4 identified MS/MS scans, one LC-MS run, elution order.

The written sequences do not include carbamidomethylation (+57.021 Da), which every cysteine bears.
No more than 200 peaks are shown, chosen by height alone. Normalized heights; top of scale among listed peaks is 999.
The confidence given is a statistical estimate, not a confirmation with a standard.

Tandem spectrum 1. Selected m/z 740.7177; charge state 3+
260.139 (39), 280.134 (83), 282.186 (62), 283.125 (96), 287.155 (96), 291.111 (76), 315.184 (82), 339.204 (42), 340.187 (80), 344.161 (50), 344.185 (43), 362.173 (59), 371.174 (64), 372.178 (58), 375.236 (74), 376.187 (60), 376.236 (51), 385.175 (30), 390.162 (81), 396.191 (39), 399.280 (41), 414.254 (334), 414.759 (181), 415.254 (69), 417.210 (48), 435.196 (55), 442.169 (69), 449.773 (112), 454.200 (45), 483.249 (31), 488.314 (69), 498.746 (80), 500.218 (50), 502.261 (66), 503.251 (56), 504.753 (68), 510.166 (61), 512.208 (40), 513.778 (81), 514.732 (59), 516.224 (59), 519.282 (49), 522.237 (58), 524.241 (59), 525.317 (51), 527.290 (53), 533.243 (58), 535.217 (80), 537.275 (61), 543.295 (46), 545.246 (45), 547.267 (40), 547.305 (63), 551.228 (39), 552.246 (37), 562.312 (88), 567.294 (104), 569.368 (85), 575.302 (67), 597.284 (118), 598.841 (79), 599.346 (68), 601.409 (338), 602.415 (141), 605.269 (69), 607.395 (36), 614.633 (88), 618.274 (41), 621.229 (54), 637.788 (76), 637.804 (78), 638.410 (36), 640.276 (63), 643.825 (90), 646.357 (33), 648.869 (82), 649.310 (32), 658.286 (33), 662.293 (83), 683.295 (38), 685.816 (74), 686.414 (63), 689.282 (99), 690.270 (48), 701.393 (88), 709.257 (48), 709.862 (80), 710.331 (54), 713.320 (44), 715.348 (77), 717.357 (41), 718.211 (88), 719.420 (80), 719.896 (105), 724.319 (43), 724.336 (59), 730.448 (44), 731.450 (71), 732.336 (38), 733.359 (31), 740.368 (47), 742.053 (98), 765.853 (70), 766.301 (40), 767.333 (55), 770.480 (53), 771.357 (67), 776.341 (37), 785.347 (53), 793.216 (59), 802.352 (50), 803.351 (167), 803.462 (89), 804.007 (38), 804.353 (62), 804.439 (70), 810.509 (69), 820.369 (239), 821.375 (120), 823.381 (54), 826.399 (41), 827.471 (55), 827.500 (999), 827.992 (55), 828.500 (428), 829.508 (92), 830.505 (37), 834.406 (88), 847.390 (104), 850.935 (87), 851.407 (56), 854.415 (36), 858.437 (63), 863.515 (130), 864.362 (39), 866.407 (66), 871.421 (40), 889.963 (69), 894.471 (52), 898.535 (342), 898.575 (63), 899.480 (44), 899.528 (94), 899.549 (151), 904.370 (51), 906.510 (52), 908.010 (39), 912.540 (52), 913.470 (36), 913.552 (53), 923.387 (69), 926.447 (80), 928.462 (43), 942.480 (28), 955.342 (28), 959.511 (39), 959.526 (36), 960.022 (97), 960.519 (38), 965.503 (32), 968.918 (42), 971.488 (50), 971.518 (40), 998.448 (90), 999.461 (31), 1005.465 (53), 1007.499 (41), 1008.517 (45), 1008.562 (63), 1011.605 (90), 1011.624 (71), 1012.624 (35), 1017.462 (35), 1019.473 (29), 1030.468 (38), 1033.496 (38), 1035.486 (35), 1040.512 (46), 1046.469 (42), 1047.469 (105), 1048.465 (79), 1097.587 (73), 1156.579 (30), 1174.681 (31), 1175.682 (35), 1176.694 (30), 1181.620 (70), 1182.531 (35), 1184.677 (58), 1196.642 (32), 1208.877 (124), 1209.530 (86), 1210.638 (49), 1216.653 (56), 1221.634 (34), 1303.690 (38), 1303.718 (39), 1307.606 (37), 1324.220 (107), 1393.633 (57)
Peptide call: TWTLCGTPEYLAPEIILSR, secure, 99%
Monoisotopic mass: 2219.1296 Da | Intensity explained: 30%
Identified fragments: y7 = 827.500, y7 isotope = 828.500, y8 = 898.535, y5 = 601.409, y7 2+ = 414.254, b7 = 820.369, y7 2+ isotope = 414.759, y5 isotope = 602.415, b7 isotope = 821.375, y8 2+ = 449.773, y7 2nd isotope = 829.508, y15-H2O 2+ = 850.935, b10 = 1209.530, b5 = 662.293, internal PEI = 340.187, y3 = 375.236, y9 = 1011.624, b3-H2O = 371.174, internal PEYL = 503.251, b7-H2O = 802.352, y6 = 730.448, b9 = 1046.469, a2 = 260.139, y11 = 1303.718, y7 3rd isotope = 830.505, y9 isotope = 1012.624, y10 isotope = 1175.682, y10 = 1174.681, internal GTPE = 385.175, y10 2nd isotope = 1176.694

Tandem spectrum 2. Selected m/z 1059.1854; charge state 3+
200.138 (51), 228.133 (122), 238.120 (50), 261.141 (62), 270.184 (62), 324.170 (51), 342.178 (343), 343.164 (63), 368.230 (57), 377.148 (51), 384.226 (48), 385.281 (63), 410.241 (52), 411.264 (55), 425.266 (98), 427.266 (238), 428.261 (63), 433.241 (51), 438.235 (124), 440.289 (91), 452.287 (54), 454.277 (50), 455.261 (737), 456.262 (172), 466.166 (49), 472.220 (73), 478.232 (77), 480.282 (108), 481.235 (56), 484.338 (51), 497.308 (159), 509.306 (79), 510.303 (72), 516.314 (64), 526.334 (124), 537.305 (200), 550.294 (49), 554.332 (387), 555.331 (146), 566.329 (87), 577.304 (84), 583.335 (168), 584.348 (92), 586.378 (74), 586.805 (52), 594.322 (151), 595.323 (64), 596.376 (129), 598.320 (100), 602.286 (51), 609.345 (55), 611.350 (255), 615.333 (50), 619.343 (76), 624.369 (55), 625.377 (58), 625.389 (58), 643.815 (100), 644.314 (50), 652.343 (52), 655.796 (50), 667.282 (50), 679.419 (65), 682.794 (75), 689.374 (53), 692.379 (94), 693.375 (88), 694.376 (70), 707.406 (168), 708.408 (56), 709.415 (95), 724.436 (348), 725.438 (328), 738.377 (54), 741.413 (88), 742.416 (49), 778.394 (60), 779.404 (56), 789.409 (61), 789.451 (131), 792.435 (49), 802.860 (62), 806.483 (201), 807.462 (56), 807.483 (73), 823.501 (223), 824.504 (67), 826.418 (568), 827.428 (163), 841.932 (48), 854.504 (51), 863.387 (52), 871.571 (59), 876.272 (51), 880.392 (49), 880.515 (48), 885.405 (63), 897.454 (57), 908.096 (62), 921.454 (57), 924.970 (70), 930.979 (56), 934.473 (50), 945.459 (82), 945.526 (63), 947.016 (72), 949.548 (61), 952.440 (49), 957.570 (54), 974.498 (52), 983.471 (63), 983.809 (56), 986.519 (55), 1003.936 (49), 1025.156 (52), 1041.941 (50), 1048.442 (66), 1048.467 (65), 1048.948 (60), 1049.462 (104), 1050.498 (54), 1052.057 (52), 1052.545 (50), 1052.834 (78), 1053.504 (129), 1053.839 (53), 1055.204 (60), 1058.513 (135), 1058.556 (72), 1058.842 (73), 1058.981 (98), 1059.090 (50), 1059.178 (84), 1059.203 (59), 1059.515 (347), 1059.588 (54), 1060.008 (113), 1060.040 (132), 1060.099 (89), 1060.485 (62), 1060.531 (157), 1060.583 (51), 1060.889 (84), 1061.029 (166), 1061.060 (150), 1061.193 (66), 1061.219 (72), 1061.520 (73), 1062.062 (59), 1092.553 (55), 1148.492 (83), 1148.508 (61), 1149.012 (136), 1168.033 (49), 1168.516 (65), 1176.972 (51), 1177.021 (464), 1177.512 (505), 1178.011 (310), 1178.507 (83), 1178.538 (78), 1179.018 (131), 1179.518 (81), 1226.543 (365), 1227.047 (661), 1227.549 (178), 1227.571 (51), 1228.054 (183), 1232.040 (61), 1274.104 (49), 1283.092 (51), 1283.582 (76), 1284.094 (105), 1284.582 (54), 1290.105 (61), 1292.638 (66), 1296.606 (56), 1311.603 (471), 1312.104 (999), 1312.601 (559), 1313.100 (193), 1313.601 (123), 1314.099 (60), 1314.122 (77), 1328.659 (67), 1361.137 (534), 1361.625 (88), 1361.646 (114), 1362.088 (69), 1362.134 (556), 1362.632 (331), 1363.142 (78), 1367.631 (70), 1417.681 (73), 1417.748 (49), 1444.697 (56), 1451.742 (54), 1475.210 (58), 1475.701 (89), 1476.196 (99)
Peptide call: NLNIVGLVGSIDNDFCGTDMTIGADSALHR, secure, 99%
Monoisotopic mass: 3174.5074 Da | Intensity explained: 52%
Identified fragments: y25 2+ isotope = 1312.104, b4 = 455.261, y23 2+ isotope = 1227.047, y8 = 826.418, y25 2+ 2nd isotope = 1312.601, y26 2+ = 1361.137, y25 2+ = 1311.603, y22 2+ = 1177.021, b5 = 554.332, y23 2+ = 1226.543, b7 = 724.436, b3 = 342.178, b7 isotope = 725.438, b6 = 611.350, a4 = 427.266, b8 = 823.501, b8-NH3 = 806.483, b5-NH3 = 537.305, y25 2+ 3rd isotope = 1313.100, y23 2+ 3rd isotope = 1228.054, y23 2+ 2nd isotope = 1227.549, b4 isotope = 456.262, b7-NH3 = 707.406, y5 = 583.335, y8 isotope = 827.428, b6-NH3 = 594.322, b5 isotope = 555.331, y21 2+ isotope = 1149.012, prec-NH3 3+ = 1053.504, b4-NH3 = 438.235, a5 = 526.334, b2 = 228.133, y26 2+ isotope = 1361.646, y12 2+ = 643.815, y3 = 425.266, internal LNIV = 440.289, y11-H2O 2+ = 577.304, prec 3+ = 1059.178, y27 3+ = 945.459, b8-NH3 isotope = 807.483, y27 2+ = 1417.681, b8 isotope = 824.504, y19 2+ = 1048.442, y22-NH3 2+ = 1168.516, b6-NH3 isotope = 595.323, internal IDN = 343.164, y28 3+ = 983.471, internal IVG = 270.184, y15 2+ = 802.860, b10-H2O = 949.548, y21 2+ = 1148.508, y19 2+ isotope = 1048.948, b7-NH3 isotope = 708.408, y28 3+ isotope = 983.809, y14 = 1444.697, prec-NH3 3+ isotope = 1053.839, y24 2+ = 1283.092, a2 = 200.138, b3-H2O = 324.170, internal NDF = 377.148, y12 2+ isotope = 644.314, y22-H2O 2+ = 1168.033, y24-H2O 2+ = 1274.104, internal NIVG = 384.226, b9 = 880.515

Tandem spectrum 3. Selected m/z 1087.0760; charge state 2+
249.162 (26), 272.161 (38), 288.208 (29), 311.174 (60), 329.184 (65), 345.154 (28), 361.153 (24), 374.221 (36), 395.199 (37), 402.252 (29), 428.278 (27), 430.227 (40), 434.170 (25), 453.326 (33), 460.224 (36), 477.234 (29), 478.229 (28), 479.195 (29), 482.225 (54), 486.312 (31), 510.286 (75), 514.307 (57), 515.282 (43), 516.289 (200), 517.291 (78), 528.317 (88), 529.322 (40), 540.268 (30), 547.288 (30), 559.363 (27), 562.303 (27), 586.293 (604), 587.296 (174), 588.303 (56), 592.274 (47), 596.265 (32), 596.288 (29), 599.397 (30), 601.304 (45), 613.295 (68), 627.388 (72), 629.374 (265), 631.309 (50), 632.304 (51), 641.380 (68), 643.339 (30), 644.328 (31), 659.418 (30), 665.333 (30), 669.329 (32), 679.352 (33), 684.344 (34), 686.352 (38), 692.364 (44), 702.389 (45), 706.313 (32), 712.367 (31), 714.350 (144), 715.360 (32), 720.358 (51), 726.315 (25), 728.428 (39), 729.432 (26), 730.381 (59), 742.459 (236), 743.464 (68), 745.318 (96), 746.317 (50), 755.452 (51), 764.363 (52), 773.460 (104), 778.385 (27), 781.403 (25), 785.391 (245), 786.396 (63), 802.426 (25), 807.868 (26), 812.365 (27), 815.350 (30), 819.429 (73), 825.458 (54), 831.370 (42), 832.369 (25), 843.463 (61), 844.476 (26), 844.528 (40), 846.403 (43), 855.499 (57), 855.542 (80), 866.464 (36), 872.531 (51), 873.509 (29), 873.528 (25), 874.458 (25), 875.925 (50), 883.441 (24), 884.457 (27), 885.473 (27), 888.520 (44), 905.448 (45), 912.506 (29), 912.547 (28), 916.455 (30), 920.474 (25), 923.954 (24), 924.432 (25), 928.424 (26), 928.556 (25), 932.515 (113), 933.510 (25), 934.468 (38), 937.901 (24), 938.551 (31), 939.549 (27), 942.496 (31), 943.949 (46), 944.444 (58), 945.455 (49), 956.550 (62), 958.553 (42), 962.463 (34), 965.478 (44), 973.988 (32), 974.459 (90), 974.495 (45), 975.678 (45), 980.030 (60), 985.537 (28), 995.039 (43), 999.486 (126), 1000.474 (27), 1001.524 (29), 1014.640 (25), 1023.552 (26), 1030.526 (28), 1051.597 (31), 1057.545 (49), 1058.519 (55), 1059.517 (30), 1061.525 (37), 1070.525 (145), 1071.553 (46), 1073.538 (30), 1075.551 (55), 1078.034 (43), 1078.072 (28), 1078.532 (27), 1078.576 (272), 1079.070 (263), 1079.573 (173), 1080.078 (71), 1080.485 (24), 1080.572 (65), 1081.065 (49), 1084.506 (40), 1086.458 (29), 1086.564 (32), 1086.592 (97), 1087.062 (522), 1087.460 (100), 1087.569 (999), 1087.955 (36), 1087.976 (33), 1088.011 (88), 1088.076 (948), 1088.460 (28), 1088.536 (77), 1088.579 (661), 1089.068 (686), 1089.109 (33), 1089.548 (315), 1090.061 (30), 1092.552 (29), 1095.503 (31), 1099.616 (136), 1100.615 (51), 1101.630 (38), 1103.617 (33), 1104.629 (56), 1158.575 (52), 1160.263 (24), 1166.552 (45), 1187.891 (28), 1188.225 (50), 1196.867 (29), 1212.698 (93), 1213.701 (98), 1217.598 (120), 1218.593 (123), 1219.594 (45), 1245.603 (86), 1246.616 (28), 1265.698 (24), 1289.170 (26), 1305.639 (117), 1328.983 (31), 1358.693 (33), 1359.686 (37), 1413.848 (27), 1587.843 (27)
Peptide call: ILIGMVDTIFADVAQPDQAR, secure, 99%
Monoisotopic mass: 2172.1249 Da | Intensity explained: 18%
Identified fragments: y5 = 586.293, y7 = 785.391, y5 isotope = 587.296, y10 = 1070.525, y6 = 714.350, y9 = 999.486, y11 isotope = 1218.593, y11 = 1217.598, b5 = 528.317, b6 = 627.388, y7 isotope = 786.396, b9 = 956.550, b8 = 843.463, y5 2nd isotope = 588.303, b8-H2O = 825.458, y18 2+ isotope = 974.495, y11 2nd isotope = 1219.594, y18-NH3 2+ = 965.478, b5 isotope = 529.322, y3 = 374.221, b10 = 1103.617, y6 isotope = 715.360, y18 2+ = 973.988, b9-H2O = 938.551, a6 = 599.397, internal DTIF = 477.234, prec-H2O 2+ = 1078.072, y19 2+ = 1030.526, b9-H2O isotope = 939.549, b15 = 1587.843, y8 = 884.457, a9 = 928.556
Likely co-fragmented peptide: QSITSNMSLIDELLLNNIR [z=2] - b3 = 329.184, b4 = 430.227, y4 = 516.289, y5 = 629.374, b6 = 631.309, y6 = 742.459, y7 = 855.542, b9 = 962.463, b10 = 1075.551, y9 = 1099.616, y10 = 1212.698

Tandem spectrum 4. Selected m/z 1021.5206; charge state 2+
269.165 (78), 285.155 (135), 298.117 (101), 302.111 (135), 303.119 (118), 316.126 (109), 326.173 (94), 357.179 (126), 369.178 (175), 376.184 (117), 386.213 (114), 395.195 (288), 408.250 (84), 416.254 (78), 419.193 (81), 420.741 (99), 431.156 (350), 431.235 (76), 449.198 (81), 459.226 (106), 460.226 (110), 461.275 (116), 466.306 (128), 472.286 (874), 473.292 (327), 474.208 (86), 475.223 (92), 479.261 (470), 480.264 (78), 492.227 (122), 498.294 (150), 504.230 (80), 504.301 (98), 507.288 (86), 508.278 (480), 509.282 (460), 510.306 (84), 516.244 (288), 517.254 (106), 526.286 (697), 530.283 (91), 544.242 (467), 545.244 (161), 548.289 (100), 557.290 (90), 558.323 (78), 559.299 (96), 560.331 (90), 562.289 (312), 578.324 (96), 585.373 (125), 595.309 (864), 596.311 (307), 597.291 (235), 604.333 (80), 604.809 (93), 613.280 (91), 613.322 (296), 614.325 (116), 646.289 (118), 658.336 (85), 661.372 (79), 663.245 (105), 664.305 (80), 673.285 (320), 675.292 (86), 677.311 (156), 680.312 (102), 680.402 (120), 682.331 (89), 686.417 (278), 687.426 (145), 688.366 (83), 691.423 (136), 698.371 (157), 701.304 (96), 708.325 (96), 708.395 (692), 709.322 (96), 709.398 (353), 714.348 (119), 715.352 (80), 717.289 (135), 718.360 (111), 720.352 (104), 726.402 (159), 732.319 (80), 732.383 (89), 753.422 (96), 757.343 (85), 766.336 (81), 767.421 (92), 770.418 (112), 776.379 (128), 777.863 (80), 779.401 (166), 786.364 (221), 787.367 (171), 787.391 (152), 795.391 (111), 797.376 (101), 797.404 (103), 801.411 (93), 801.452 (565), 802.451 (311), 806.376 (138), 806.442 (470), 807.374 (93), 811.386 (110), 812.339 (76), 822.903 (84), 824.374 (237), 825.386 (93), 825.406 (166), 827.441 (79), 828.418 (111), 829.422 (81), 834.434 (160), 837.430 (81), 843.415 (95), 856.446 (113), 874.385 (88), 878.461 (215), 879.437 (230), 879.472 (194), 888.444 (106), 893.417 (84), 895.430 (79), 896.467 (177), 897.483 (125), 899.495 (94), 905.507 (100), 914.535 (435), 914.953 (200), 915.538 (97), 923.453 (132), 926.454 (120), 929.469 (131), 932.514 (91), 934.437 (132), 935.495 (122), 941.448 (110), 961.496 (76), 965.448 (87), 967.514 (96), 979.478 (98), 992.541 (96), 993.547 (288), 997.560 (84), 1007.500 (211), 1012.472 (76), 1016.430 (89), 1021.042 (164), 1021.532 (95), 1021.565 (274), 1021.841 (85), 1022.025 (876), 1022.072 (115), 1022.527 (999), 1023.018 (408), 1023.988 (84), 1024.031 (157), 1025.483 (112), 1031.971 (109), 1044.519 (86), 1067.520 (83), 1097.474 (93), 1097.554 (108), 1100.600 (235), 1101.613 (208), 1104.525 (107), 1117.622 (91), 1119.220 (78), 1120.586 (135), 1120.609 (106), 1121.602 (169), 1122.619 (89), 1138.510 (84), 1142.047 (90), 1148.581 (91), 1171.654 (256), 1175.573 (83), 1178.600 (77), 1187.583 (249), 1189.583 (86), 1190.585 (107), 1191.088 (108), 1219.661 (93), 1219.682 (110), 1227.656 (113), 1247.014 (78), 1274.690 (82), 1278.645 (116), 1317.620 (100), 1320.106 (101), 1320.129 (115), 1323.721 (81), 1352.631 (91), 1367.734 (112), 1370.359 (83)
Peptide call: (pyro)-QITSISIEPGVDVEVTVADS, probable, 90%
Monoisotopic mass: 2041.0103 Da | Intensity explained: 18%
Identified fragments: b6-H2O = 595.309, b5 = 526.286, b7-H2O = 708.395, b5-H2O = 508.278, b7-H2O isotope = 709.398, b6-H2O isotope = 596.311, b6 = 613.322, b4-H2O = 395.195, y12 = 1187.583, internal PGVDVE = 597.291, internal PGVD = 369.178, b7 = 726.402, a5 = 498.294, y9 = 934.437, y5 = 492.227, b6 isotope = 614.325, y7 = 720.352, b3 = 326.173, y8-H2O = 801.411, b8-H2O = 837.430

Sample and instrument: Sample species: Adineta vaga. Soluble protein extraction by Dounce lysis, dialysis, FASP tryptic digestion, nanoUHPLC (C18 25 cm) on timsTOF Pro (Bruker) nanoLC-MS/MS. Proteins were proteolysed with trypsin. Instrument: timsTOF Pro.